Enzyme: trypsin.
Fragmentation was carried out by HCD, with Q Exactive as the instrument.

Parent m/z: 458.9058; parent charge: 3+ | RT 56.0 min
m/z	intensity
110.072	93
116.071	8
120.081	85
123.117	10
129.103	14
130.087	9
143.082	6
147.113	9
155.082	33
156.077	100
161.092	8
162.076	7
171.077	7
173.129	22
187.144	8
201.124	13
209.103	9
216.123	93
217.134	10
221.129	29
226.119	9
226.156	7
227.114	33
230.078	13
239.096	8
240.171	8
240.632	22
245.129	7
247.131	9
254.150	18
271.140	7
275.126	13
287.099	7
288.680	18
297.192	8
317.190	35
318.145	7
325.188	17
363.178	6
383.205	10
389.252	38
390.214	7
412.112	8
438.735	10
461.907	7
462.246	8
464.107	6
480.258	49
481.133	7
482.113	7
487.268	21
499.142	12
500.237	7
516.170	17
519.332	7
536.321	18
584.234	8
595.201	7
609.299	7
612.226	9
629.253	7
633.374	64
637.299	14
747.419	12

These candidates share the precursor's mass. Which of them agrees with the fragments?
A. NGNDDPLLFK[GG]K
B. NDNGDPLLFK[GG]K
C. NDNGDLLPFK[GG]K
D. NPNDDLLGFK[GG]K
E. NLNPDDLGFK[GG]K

(C)
How many b and y ions match? 4 for A, 5 for B, 8 for C, 3 for D and 3 for E.

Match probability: 99%
Matched peaks: 120.081: F immonium; 633.374: y4; 389.252: y2; 317.190: y4 2+; 487.268: int PFK[GG]; 536.321: y3; 516.170: b5; 129.103: y1-H2O; 230.078: b2; 499.142: b5-NH3; 612.226: b6-NH3; 130.087: y1-NH3; 147.113: y1; 629.253: b6; 287.099: int DNG